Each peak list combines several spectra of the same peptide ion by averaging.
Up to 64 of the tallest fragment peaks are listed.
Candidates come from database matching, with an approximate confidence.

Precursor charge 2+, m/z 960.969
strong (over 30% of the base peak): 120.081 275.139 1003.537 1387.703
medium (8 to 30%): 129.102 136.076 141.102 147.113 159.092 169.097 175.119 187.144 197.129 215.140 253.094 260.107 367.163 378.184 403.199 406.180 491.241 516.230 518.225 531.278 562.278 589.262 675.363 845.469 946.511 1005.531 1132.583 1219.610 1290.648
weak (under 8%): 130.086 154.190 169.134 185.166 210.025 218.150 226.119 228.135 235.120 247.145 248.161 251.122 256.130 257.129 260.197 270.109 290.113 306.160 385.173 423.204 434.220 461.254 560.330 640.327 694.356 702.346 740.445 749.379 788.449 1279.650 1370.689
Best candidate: [Formyl]-VFMQPASEGTGIIAGGAMR (prob. 99%)
Modifications: formylation on the N-terminus
Molecular formula: C82H133N23O26S2
Theoretical neutral mass: 1919.9234 Da
Protein match: Small ribosomal subunit protein uS5 (rpsE, P0A7W1)
Matched peaks: [(120.081, "F immonium"), (141.102, "int(PA-CO)"), (169.097, "int(PA)"), (175.119, "y1"), (226.119, "int(QP)"), (247.145, "a2"), (256.130, "int(PAS)"), (257.129, "b2-H2O"), (260.107, "int(MQ)"), (275.139, "b2"), (306.160, "y2"), (378.184, "a3"), (385.173, "int(PASE)"), (406.180, "b3"), (434.220, "y4"), (491.241, "y5"), (516.230, "b4-H2O"), (562.278, "y6"), (675.363, "y7"), (694.356, "y15++"), (749.379, "y16-H2O++"), (788.449, "y8"), (845.469, "y9"), (946.511, "y10"), (1003.537, "y11"), (1132.583, "y12"), (1219.610, "y13"), (1290.648, "y14"), (1387.703, "y15")]

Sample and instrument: The sample was prepared from Escherichia coli. Ion dissociation was performed by HCD.